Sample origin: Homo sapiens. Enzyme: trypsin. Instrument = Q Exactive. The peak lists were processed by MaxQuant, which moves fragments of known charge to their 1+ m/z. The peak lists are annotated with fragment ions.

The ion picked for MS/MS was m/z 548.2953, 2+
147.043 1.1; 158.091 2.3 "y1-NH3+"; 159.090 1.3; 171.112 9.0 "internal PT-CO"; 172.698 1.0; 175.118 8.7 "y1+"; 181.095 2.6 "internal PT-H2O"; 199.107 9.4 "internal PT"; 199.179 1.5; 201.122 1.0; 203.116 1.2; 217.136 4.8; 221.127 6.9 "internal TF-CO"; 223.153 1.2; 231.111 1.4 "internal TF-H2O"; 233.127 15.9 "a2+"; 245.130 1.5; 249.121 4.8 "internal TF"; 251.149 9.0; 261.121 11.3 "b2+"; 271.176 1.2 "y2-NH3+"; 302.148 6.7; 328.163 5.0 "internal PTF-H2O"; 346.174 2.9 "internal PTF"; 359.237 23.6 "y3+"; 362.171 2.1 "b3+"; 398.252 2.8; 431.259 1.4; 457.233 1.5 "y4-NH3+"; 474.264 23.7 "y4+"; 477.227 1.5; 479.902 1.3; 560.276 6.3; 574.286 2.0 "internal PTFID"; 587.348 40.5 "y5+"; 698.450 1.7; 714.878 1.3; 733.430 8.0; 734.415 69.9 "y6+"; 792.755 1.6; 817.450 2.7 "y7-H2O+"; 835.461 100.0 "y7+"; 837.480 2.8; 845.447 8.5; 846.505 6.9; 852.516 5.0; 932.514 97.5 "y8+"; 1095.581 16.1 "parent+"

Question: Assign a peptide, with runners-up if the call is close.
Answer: YPTFIDALR - 0.99

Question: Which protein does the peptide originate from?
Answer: Pescadillo homolog (PES1, O00541), residues 124 to 132.

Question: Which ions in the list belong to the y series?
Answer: y1, y3, y4, y5, y6, y7 and y8.